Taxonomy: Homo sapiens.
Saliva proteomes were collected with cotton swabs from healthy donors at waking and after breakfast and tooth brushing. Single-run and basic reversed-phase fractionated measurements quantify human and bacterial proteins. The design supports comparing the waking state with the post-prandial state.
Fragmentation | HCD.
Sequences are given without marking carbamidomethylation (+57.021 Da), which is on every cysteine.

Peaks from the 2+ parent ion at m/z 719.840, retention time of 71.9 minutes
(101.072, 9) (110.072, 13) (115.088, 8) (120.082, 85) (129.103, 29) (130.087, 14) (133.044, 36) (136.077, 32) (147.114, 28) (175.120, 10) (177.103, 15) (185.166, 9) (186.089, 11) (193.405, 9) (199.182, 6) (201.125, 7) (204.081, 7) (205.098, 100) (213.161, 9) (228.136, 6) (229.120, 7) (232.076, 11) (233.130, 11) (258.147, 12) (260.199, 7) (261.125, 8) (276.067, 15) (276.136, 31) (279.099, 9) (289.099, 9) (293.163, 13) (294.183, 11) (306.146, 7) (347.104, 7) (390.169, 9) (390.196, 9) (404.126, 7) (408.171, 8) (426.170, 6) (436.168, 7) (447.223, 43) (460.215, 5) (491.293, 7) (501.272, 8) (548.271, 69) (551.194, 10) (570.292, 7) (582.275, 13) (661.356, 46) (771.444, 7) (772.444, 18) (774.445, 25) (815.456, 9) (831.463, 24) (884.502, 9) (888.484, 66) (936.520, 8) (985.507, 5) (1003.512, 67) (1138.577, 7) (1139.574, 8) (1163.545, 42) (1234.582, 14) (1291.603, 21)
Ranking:
* FGACDGGLLTGNEK [near certain, 99%]
Calculated monoisotopic mass: 1437.6558 Da
Backbone bonds with an ion: 12 of 13
Protein match: Keratin, type I cytoskeletal 13 (KRT13, P13646)
Residues: 92-105
Organism: Homo sapiens
Precursor neutral mass: 1437.665 Da
Fragment matches: imm(F) = 120.082, y1-H2O+ = 129.103, y1-NH3+ = 130.087, imm(C(cam)) = 133.044, y1+ = 147.114, a2+ = 177.103, int(AC-CO) = 204.081, b2+ = 205.098, int(GGL) = 228.136, int(AC) = 232.076, y2-H2O+ = 258.147, int(CD) = 276.067, b3+ = 276.136, int(GAC) = 289.099, int(ACD) = 347.104, y3+ = 390.196, int(GACD) = 404.126, a4+ = 408.171, b4+ = 436.168, y4+ = 447.223, y5+ = 548.271, b5+ = 551.194, y11++ = 582.275, y6+ = 661.356, y7+ = 774.445, y8+ = 831.463, y9+ = 888.484, y10-H2O+ = 985.507, y10+ = 1003.512, y11+ = 1163.545, y12+ = 1234.582, y13+ = 1291.603